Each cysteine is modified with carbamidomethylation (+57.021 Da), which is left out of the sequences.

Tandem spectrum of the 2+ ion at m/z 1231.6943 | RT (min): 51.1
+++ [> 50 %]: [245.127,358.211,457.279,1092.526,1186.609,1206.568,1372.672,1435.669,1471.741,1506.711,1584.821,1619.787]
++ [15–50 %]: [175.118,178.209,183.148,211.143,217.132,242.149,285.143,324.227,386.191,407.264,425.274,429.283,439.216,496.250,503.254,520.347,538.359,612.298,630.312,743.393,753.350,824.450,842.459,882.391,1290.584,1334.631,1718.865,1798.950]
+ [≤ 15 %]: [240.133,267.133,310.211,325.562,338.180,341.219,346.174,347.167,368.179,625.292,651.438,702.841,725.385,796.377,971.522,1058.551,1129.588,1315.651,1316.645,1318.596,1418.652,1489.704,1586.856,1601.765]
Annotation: {"175.12": "y1 +R", "347.17": "y3 +GD", "503.25": "y5 +GV", "971.52": "y11", "1058.55": "y12 +S", "1129.59": "y13 +A", "1186.61": "y14 +G", "1315.65": "y15 +E", "1372.67": "y16 +G", "1471.74": "y17 +V", "1584.82": "y18 +I", "1798.95": "y20 +TI", "242.15": "b2 +LQ", "341.22": "b3 +V", "310.21": "internal-VPI", "324.23": "internal-PII", "425.27": "internal-PIIT", "538.36": "internal-PIITI", "651.44": "internal-PIITII", "1316.65": "y15 13C"}
Possible peptides: {"LQVPIITIIVGEGASGGALGIGVGDR": 0.99}
Molecular formula: C109H188N30O34; Theoretical neutral mass: 2461.3904 Da; Bonds covered: 14 of 25; Protein match: Acetyl-coenzyme A carboxylase carboxyl transferase subunit alpha (accA, A5FNY7); Organism: Flavobacterium johnsoniae

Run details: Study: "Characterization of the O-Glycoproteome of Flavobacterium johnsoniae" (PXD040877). The sample was obtained from Flavobacterium johnsoniae UW101. Enzymatic digestion was performed using trypsin. The instrument in this experiment was Orbitrap Fusion Lumos.